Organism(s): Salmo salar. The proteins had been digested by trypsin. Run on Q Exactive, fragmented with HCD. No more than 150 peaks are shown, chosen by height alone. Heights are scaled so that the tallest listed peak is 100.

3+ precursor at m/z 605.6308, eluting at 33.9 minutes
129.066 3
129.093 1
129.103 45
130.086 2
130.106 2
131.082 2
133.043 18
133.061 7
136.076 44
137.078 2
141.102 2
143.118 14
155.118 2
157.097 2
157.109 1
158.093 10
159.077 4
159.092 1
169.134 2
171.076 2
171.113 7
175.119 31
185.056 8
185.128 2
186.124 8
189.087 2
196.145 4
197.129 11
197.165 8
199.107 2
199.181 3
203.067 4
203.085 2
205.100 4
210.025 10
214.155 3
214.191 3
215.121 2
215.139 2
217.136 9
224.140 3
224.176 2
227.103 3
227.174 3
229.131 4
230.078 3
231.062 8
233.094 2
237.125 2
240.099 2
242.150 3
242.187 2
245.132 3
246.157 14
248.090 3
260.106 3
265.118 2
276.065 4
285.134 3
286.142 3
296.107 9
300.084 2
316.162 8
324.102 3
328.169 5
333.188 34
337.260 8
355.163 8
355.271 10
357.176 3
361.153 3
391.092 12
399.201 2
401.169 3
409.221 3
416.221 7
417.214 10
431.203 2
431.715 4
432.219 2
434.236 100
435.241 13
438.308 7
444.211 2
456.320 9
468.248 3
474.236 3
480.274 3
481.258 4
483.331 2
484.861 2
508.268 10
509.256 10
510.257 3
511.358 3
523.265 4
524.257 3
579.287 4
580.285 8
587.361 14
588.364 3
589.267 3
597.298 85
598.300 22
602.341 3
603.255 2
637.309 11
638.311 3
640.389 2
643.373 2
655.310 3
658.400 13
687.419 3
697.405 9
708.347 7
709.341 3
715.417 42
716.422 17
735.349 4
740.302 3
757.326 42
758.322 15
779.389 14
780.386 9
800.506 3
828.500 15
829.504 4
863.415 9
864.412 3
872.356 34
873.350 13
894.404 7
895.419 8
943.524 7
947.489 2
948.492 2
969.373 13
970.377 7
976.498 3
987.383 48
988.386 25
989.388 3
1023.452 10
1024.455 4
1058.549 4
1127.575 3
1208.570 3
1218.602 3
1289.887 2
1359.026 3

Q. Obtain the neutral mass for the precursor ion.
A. The expression (m/z − 1.00728) × 3 evaluates to 1813.871 Da.

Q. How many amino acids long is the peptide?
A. Its length is 16 residues.

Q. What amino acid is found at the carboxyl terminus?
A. Arginine, symbol R.

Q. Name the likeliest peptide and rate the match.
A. KLLTMAGIDDC[+57.0215]YTSAR
Match confidence: 0.99

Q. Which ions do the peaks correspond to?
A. [(129.066, "int. AG"), (131.082, "int. SA-CO"), (133.043, "Imm-C(cam)"), (136.076, "Imm-Y"), (137.078, "Imm-Y 13C"), (143.118, "int. GI-CO"), (157.109, "y1-H2O"), (158.093, "y1-NH3"), (159.077, "int. SA"), (169.134, "b3-H2O++"), (171.076, "int. TS-H2O"), (171.113, "int. GI"), (175.119, "y1"), (189.087, "int. TS"), (197.129, "int. LT-H2O"), (199.181, "int. LL-CO"), (203.067, "int. DD-CO"), (203.085, "int. MA"), (205.100, "int. TM-CO"), (214.191, "a2"), (215.139, "int. LT"), (224.176, "b2-H2O"), (227.174, "int. LL"), (229.131, "y2-NH3"), (231.062, "int. DD"), (233.094, "int. TM"), (237.125, "int. YT-CO"), (242.187, "b2"), (246.157, "y2"), (260.106, "int. MAG"), (265.118, "int. YT"), (276.065, "int. DC[+57.0215]"), (286.142, "int. GID"), (296.107, "int. C[+57.0215]Y-CO"), (316.162, "y3-NH3"), (324.102, "int. C[+57.0215]Y"), (333.188, "y3"), (337.260, "b3-H2O"), (355.271, "b3"), (357.176, "int. AGID"), (361.153, "int. TMAG"), (391.092, "int. DDC[+57.0215]"), (401.169, "int. GIDD"), (416.221, "y4-H2O"), (417.214, "y4-NH3"), (434.236, "y4"), (435.241, "y4 13C"), (438.308, "b4-H2O"), (456.320, "b4"), (579.287, "y5-H2O"), (587.361, "b5"), (588.364, "b5 13C"), (597.298, "y5"), (598.300, "y5 13C"), (640.389, "b6-H2O"), (658.400, "b6"), (687.419, "a7"), (697.405, "b7-H2O"), (715.417, "b7"), (716.422, "b7 13C"), (740.302, "y6-NH3"), (757.326, "y6"), (800.506, "a8"), (828.500, "b8"), (829.504, "b8 13C"), (872.356, "y7"), (943.524, "b9"), (969.373, "y8-H2O"), (970.377, "y8-H2O 13C"), (987.383, "y8"), (988.386, "y8 13C"), (989.388, "y8 13C2"), (1058.549, "b10"), (1218.602, "b11")]
Probably mixed in: QLFHPEQLITGKEDAANNYAR [z=4] - b2 242.150, y3 409.221, y4 523.265, y5 637.309, y6 708.347, y8 894.404, y9 1023.452, y11 1208.570